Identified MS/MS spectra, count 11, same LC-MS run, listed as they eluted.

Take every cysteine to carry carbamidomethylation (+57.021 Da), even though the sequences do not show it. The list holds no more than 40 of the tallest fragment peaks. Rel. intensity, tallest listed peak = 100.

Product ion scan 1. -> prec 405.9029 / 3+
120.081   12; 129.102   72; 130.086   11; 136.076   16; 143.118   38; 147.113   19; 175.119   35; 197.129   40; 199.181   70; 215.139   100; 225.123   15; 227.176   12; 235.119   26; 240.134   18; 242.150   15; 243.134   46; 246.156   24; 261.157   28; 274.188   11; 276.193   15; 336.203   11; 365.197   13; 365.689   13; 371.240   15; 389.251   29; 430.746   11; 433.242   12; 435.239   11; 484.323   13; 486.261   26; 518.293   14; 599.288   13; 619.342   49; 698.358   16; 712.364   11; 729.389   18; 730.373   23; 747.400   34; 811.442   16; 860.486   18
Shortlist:
- LLEIQTEKNK (99%)
Calculated mass: 1214.6871 Da
Share of listed intensity explained: 48%
Observed mass: 1214.687 Da
Annotation:
120.081   12 n/a; 129.102   72 y1-H2O; 130.086   11 y1-NH3; 136.076   16 n/a; 143.118   38 n/a; 147.113   19 y1; 175.119   35 n/a; 197.129   40 n/a; 199.181   70 a2; 215.139   100 n/a; 225.123   15 n/a; 227.176   12 b2; 235.119   26 n/a; 240.134   18 n/a; 242.150   15 n/a; 243.134   46 n/a; 246.156   24 n/a; 261.157   28 y2; 274.188   11 n/a; 276.193   15 n/a; 336.203   11 n/a; 365.197   13 y6-H2O++; 365.689   13 y6-NH3++; 371.240   15 y3-H2O; 389.251   29 y3; 430.746   11 y7++; 433.242   12 n/a; 435.239   11 n/a; 484.323   13 n/a; 486.261   26 y8-H2O++; 518.293   14 y4; 599.288   13 n/a; 619.342   49 y5; 698.358   16 n/a; 712.364   11 n/a; 729.389   18 y6-H2O; 730.373   23 y6-NH3; 747.400   34 y6; 811.442   16 n/a; 860.486   18 y7

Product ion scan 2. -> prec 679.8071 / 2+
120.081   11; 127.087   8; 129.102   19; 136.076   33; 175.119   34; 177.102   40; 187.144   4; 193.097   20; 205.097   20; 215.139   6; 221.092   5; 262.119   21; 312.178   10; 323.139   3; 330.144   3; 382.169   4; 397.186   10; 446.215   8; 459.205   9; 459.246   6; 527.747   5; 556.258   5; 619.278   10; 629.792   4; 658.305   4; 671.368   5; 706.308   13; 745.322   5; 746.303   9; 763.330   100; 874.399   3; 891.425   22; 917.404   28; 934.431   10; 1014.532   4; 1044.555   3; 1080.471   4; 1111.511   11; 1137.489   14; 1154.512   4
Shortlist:
- (+43.01)-GFGYKGSCFHR (99%)
Calculated mass: 1357.5986 Da
Share of listed intensity explained: 70%
Observed mass: 1357.600 Da
Annotation:
120.081   11 Imm-F; 127.087   8 n/a; 129.102   19 n/a; 136.076   33 Imm-Y; 175.119   34 y1; 177.102   40 FG-CO internal; 187.144   4 n/a; 193.097   20 GY-CO internal; 205.097   20 FG internal; 215.139   6 n/a; 221.092   5 GY internal; 262.119   21 n/a; 312.178   10 y2; 323.139   3 n/a; 330.144   3 n/a; 382.169   4 y6++; 397.186   10 n/a; 446.215   8 y7++; 459.205   9 n/a; 459.246   6 y3; 527.747   5 y8++; 556.258   5 y9++; 619.278   10 y4; 629.792   4 y10++; 658.305   4 n/a; 671.368   5 n/a; 706.308   13 y5; 745.322   5 y6-H2O; 746.303   9 y6-NH3; 763.330   100 y6; 874.399   3 y7-NH3; 891.425   22 y7; 917.404   28 n/a; 934.431   10 n/a; 1014.532   4 n/a; 1044.555   3 n/a; 1080.471   4 n/a; 1111.511   11 y9; 1137.489   14 n/a; 1154.512   4 n/a

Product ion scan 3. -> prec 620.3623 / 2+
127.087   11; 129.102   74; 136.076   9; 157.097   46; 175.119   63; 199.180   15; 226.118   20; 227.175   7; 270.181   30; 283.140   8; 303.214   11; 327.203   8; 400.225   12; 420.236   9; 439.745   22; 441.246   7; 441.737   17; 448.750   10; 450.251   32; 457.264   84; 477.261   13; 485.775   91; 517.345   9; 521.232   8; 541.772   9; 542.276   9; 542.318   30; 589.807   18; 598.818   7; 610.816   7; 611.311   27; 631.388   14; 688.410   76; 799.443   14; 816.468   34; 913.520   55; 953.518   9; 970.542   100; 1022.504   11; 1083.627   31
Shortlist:
- (+43.01)-ILGPQGNTIKR (99%)
Calculated mass: 1238.7095 Da
Share of listed intensity explained: 81%
Observed mass: 1238.710 Da
Annotation:
127.087   11 n/a; 129.102   74 a1; 136.076   9 n/a; 157.097   46 b1; 175.119   63 y1; 199.180   15 n/a; 226.118   20 PQ internal; 227.175   7 n/a; 270.181   30 b2; 283.140   8 GPQ internal; 303.214   11 y2; 327.203   8 b3; 400.225   12 y7-NH3++; 420.236   9 n/a; 439.745   22 n/a; 441.246   7 n/a; 441.737   17 n/a; 448.750   10 y8-NH3++; 450.251   32 n/a; 457.264   84 y8++; 477.261   13 y9-NH3++; 485.775   91 y9++; 517.345   9 y4; 521.232   8 n/a; 541.772   9 n/a; 542.276   9 n/a; 542.318   30 y10++; 589.807   18 n/a; 598.818   7 n/a; 610.816   7 n/a; 611.311   27 PQGNTI internal; 631.388   14 y5; 688.410   76 y6; 799.443   14 y7-NH3; 816.468   34 y7; 913.520   55 y8; 953.518   9 y9-NH3; 970.542   100 y9; 1022.504   11 n/a; 1083.627   31 y10

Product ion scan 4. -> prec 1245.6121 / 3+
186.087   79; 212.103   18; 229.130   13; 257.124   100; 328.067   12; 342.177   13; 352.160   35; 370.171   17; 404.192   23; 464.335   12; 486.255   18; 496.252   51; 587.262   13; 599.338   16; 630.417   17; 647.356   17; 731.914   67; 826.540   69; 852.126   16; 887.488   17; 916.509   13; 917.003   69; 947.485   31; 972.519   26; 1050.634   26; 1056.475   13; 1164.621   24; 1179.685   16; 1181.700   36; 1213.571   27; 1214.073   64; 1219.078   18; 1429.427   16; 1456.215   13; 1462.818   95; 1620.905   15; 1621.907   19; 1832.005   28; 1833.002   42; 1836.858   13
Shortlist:
- NAAFGQSGGAGSDSNSPGNVQPNSAPSVESHPVLEKLK (90%)
Calculated mass: 3733.7932 Da
Share of listed intensity explained: 59%
Observed mass: 3733.814 Da
Annotation:
186.087   79 b2; 212.103   18 PN internal; 229.130   13 a3; 257.124   100 b3; 328.067   12 n/a; 342.177   13 NVQ internal; 352.160   35 n/a; 370.171   17 PNSA internal; 404.192   23 b4; 464.335   12 n/a; 486.255   18 n/a; 496.252   51 PGNVQ internal; 587.262   13 n/a; 599.338   16 n/a; 630.417   17 y5; 647.356   17 n/a; 731.914   67 y13++; 826.540   69 y7; 852.126   16 n/a; 887.488   17 n/a; 916.509   13 y17++; 917.003   69 n/a; 947.485   31 n/a; 972.519   26 n/a; 1050.634   26 y9; 1056.475   13 n/a; 1164.621   24 n/a; 1179.685   16 y10; 1181.700   36 n/a; 1213.571   27 n/a; 1214.073   64 n/a; 1219.078   18 n/a; 1429.427   16 n/a; 1456.215   13 n/a; 1462.818   95 y13; 1620.905   15 y15; 1621.907   19 y15 isotope; 1832.005   28 y17; 1833.002   42 y17 isotope; 1836.858   13 n/a

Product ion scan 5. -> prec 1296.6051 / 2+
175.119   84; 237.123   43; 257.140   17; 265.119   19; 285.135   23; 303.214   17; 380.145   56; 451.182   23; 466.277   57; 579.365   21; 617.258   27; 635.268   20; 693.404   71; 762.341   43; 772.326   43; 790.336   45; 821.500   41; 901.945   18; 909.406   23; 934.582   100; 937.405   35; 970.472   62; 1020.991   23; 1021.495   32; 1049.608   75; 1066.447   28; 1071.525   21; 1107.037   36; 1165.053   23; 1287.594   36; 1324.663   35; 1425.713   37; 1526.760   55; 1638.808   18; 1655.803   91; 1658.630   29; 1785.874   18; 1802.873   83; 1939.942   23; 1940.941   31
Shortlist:
- TYDATTHFETTCDDIKNIYKR (99%)
Calculated mass: 2591.1962 Da
Share of listed intensity explained: 95%
Observed mass: 2591.196 Da
Annotation:
175.119   84 y1; 237.123   43 a2; 257.140   17 HF-CO internal; 265.119   19 b2; 285.135   23 HF internal; 303.214   17 y2; 380.145   56 b3; 451.182   23 b4; 466.277   57 y3; 579.365   21 y4; 617.258   27 n/a; 635.268   20 b6-H2O; 693.404   71 y5; 762.341   43 a7; 772.326   43 b7-H2O; 790.336   45 b7; 821.500   41 y6; 901.945   18 y14++; 909.406   23 a8; 934.582   100 y7; 937.405   35 b8; 970.472   62 y15++; 1020.991   23 y16++; 1021.495   32 y16++ isotope; 1049.608   75 y8; 1066.447   28 b9; 1071.525   21 y17++; 1107.037   36 y18++; 1165.053   23 n/a; 1287.594   36 precursor-H2O++; 1324.663   35 y10; 1425.713   37 y11; 1526.760   55 y12; 1638.808   18 n/a; 1655.803   91 y13; 1658.630   29 b14; 1785.874   18 n/a; 1802.873   83 y14; 1939.942   23 y15; 1940.941   31 y15 isotope

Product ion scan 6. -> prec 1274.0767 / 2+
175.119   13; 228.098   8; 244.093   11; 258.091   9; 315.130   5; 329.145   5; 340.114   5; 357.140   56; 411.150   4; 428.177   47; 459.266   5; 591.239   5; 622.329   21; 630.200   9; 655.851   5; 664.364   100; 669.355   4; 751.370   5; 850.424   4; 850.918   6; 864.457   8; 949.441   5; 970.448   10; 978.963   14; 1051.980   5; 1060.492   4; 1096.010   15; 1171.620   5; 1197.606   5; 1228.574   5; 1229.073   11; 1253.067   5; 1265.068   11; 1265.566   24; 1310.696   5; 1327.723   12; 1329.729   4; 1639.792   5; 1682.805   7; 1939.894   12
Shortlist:
- (+42.01)-ANEAYPCPCDIGHRLEYGGLGR (99%)
Calculated mass: 2546.1431 Da
Share of listed intensity explained: 91%
Observed mass: 2546.139 Da
Annotation:
175.119   13 y1; 228.098   8 b2; 244.093   11 NE internal; 258.091   9 PC internal; 315.130   5 NEA internal; 329.145   5 a3; 340.114   5 b3-NH3; 357.140   56 b3; 411.150   4 b4-NH3; 428.177   47 b4; 459.266   5 y5; 591.239   5 b5; 622.329   21 y6; 630.200   9 PCPCD internal; 655.851   5 y12-NH3++; 664.364   100 y12++; 669.355   4 n/a; 751.370   5 y7; 850.424   4 y15++; 850.918   6 y15++ isotope; 864.457   8 y8; 949.441   5 n/a; 970.448   10 y17-NH3++; 978.963   14 y17++; 1051.980   5 y18-NH3++; 1060.492   4 y18++; 1096.010   15 y19++; 1171.620   5 n/a; 1197.606   5 y11-NH3; 1228.574   5 n/a; 1229.073   11 n/a; 1253.067   5 n/a; 1265.068   11 precursor-H2O++; 1265.566   24 precursor-NH3++; 1310.696   5 y12-NH3; 1327.723   12 y12; 1329.729   4 n/a; 1639.792   5 n/a; 1682.805   7 y15-NH3; 1939.894   12 y17-NH3

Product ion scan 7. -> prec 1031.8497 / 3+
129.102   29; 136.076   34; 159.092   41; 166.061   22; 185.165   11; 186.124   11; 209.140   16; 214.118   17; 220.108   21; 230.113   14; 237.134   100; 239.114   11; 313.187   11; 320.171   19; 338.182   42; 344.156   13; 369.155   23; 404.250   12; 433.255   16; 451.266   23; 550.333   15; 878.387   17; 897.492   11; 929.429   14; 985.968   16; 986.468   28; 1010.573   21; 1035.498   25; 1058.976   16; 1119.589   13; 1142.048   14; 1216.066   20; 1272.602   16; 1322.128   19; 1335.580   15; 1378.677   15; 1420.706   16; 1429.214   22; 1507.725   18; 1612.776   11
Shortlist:
- VHTIVISVQHDEEVCLDEMRDALKEK (90%)
Calculated mass: 3092.5271 Da
Share of listed intensity explained: 53%
Observed mass: 3092.527 Da
Annotation:
129.102   29 y1-H2O; 136.076   34 n/a; 159.092   41 n/a; 166.061   22 n/a; 185.165   11 n/a; 186.124   11 n/a; 209.140   16 a2; 214.118   17 n/a; 220.108   21 n/a; 230.113   14 n/a; 237.134   100 b2; 239.114   11 HT internal; 313.187   11 n/a; 320.171   19 b3-H2O; 338.182   42 b3; 344.156   13 n/a; 369.155   23 n/a; 404.250   12 y3; 433.255   16 b4-H2O; 451.266   23 b4; 550.333   15 b5; 878.387   17 n/a; 897.492   11 n/a; 929.429   14 n/a; 985.968   16 n/a; 986.468   28 n/a; 1010.573   21 n/a; 1035.498   25 n/a; 1058.976   16 y17++; 1119.589   13 y9; 1142.048   14 n/a; 1216.066   20 y20++; 1272.602   16 y21++; 1322.128   19 y22++; 1335.580   15 n/a; 1378.677   15 y23++; 1420.706   16 y24-NH3++; 1429.214   22 y24++; 1507.725   18 y12; 1612.776   11 n/a

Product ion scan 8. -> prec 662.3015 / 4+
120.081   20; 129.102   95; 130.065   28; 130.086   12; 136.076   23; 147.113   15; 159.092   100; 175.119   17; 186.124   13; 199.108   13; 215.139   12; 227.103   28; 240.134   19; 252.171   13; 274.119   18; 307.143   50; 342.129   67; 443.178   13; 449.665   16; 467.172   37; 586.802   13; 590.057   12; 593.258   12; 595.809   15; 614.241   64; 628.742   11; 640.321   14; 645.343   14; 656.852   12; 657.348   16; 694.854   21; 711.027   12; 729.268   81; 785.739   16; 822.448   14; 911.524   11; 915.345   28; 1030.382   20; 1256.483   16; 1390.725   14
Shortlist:
- EKGYDKELLNVTPEDWDFCCK (99%)
Calculated mass: 2645.1778 Da
Share of listed intensity explained: 79%
Observed mass: 2645.177 Da
Annotation:
120.081   20 Imm-F; 129.102   95 y1-H2O; 130.065   28 n/a; 130.086   12 y1-NH3; 136.076   23 Imm-Y; 147.113   15 y1; 159.092   100 Imm-W; 175.119   17 n/a; 186.124   13 KG internal; 199.108   13 TP internal; 215.139   12 n/a; 227.103   28 PE internal; 240.134   19 b2-H2O; 252.171   13 n/a; 274.119   18 n/a; 307.143   50 y2; 342.129   67 PED internal; 443.178   13 TPED internal; 449.665   16 y6-NH3++; 467.172   37 y3; 586.802   13 b10-H2O++; 590.057   12 n/a; 593.258   12 b5; 595.809   15 b10++; 614.241   64 y4; 628.742   11 y9++; 640.321   14 n/a; 645.343   14 b11++; 656.852   12 n/a; 657.348   16 n/a; 694.854   21 n/a; 711.027   12 n/a; 729.268   81 y5; 785.739   16 n/a; 822.448   14 n/a; 911.524   11 n/a; 915.345   28 y6; 1030.382   20 y7; 1256.483   16 y9; 1390.725   14 b12

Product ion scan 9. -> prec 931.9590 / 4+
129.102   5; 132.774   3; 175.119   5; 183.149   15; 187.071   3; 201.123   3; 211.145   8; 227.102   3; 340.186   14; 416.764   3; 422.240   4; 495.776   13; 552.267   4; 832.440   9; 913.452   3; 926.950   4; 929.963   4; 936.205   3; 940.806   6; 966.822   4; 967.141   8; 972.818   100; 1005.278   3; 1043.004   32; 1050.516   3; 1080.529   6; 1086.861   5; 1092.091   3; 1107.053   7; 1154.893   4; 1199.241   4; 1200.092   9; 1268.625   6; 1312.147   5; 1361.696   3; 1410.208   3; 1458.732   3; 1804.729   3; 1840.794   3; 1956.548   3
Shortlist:
- EGAPIEPDPPVSHWKPEAVQYYEDGARIEAAFR (90%)
Calculated mass: 3723.7958 Da
Share of listed intensity explained: 73%
Observed mass: 3723.807 Da
Annotation:
129.102   5 n/a; 132.774   3 n/a; 175.119   5 y1; 183.149   15 PI-CO internal; 187.071   3 b2; 201.123   3 n/a; 211.145   8 PI internal; 227.102   3 EP internal; 340.186   14 PIE internal; 416.764   3 n/a; 422.240   4 n/a; 495.776   13 y9++; 552.267   4 PIEPD internal; 832.440   9 n/a; 913.452   3 n/a; 926.950   4 n/a; 929.963   4 y16++; 936.205   3 n/a; 940.806   6 n/a; 966.822   4 n/a; 967.141   8 n/a; 972.818   100 y25+++; 1005.278   3 n/a; 1043.004   32 y18++; 1050.516   3 n/a; 1080.529   6 n/a; 1086.861   5 n/a; 1092.091   3 n/a; 1107.053   7 y19++; 1154.893   4 n/a; 1199.241   4 y32+++; 1200.092   9 y20++; 1268.625   6 y21++; 1312.147   5 y22++; 1361.696   3 n/a; 1410.208   3 y24++; 1458.732   3 y25++; 1804.729   3 n/a; 1840.794   3 n/a; 1956.548   3 n/a

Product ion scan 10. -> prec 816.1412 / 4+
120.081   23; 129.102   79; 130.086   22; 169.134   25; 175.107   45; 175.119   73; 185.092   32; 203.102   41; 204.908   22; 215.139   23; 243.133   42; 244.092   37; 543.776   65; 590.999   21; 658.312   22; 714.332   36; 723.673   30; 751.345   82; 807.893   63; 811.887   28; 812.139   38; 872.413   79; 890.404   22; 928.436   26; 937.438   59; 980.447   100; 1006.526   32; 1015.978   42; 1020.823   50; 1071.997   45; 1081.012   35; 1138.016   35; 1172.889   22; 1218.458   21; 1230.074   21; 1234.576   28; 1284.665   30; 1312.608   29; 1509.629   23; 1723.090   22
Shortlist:
- TTSEEKKALDQASEEIWNDFREAAEAHR (90%)
Calculated mass: 3260.5334 Da
Share of listed intensity explained: 53%
Observed mass: 3260.536 Da
Annotation:
120.081   23 Imm-F; 129.102   79 n/a; 130.086   22 n/a; 169.134   25 n/a; 175.107   45 a2; 175.119   73 y1; 185.092   32 b2-H2O; 203.102   41 b2; 204.908   22 n/a; 215.139   23 EI-CO internal; 243.133   42 EI internal; 244.092   37 DQ internal; 543.776   65 y9++; 590.999   21 n/a; 658.312   22 y11++; 714.332   36 n/a; 723.673   30 n/a; 751.345   82 y12++; 807.893   63 y13++; 811.887   28 precursor-NH3++++; 812.139   38 precursor-NH3++++ isotope; 872.413   79 y14++; 890.404   22 n/a; 928.436   26 n/a; 937.438   59 n/a; 980.447   100 y16++; 1006.526   32 n/a; 1015.978   42 y17++; 1020.823   50 n/a; 1071.997   45 n/a; 1081.012   35 n/a; 1138.016   35 n/a; 1172.889   22 n/a; 1218.458   21 n/a; 1230.074   21 n/a; 1234.576   28 n/a; 1284.665   30 n/a; 1312.608   29 n/a; 1509.629   23 n/a; 1723.090   22 n/a

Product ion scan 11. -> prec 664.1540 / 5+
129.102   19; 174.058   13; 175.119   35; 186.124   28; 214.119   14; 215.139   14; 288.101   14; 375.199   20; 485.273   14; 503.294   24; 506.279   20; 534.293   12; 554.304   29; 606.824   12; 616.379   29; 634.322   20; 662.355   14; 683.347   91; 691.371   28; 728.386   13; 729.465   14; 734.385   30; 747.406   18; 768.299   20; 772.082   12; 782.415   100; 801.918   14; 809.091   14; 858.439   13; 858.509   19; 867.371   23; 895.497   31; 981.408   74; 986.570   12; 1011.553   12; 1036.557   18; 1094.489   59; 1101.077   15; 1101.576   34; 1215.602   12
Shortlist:
- NVKYELQQLEGSSDRILELDQELIKAER (99%)
Calculated mass: 3315.7310 Da
Share of listed intensity explained: 41%
Observed mass: 3315.734 Da
Annotation:
129.102   19 n/a; 174.058   13 n/a; 175.119   35 y1; 186.124   28 a2; 214.119   14 b2; 215.139   14 n/a; 288.101   14 n/a; 375.199   20 y3; 485.273   14 y8-NH3++; 503.294   24 y4; 506.279   20 n/a; 534.293   12 KYEL internal; 554.304   29 n/a; 606.824   12 n/a; 616.379   29 y5; 634.322   20 b5; 662.355   14 n/a; 683.347   91 n/a; 691.371   28 y18+++; 728.386   13 n/a; 729.465   14 y6; 734.385   30 y19+++; 747.406   18 b6; 768.299   20 n/a; 772.082   12 y20+++; 782.415   100 n/a; 801.918   14 n/a; 809.091   14 n/a; 858.439   13 b7-NH3; 858.509   19 y7; 867.371   23 n/a; 895.497   31 n/a; 981.408   74 n/a; 986.570   12 y8; 1011.553   12 n/a; 1036.557   18 y18++; 1094.489   59 n/a; 1101.077   15 y19++; 1101.576   34 y19++ isotope; 1215.602   12 n/a

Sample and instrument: Derived from Homo sapiens. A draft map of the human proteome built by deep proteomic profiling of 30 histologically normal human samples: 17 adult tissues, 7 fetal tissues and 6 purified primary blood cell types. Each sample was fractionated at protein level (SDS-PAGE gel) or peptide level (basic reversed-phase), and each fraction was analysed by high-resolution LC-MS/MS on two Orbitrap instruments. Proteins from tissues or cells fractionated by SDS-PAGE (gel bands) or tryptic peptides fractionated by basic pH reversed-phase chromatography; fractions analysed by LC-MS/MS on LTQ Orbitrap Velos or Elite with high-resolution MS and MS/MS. Conditions of this sample: clinical group: histologically normal; time: fetal; material: ovary; extract: basic reversed-phase peptide fractionation; method: basic reversed-phase fractionation, LTQ Orbitrap Elite; fraction: 10. Peptides were generated by digestion with trypsin. MS/MS fragmentation: HCD.